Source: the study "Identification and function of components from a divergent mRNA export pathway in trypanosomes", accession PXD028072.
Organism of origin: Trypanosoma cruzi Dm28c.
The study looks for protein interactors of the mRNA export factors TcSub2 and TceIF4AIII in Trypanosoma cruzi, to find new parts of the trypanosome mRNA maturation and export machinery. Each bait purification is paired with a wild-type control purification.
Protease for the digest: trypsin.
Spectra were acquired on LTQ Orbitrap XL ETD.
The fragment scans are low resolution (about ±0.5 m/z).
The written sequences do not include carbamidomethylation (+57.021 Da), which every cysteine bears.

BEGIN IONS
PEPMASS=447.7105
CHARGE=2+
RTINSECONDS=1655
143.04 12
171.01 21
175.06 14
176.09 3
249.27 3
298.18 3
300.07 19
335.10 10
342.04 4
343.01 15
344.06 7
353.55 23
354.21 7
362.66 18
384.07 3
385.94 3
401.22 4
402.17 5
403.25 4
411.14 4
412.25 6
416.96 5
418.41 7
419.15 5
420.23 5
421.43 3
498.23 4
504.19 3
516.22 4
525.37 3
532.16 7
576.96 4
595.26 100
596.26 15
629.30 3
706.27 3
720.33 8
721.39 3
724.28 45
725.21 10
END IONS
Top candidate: AVEPYCR
How sure: 0.99
PTMs: only the fixed ones
Precursor mass error: -0.1 ppm
Matched intensity: 69%
Bond coverage: 6 of 6
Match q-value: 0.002
Neutral mass: 893.406 Da
Marked peaks: 143.04: a2, 171.01: b2, 175.06: y1, 298.18: y4 2+, 300.07: b3, 335.10: y2, 362.66: y5 2+, 412.25: y6 2+, 498.23: y3, 595.26: y4, 596.26: y4 13C, 706.27: y5-H2O, 720.33: b6, 721.39: b6 13C, 724.28: y5, 725.21: y5 13C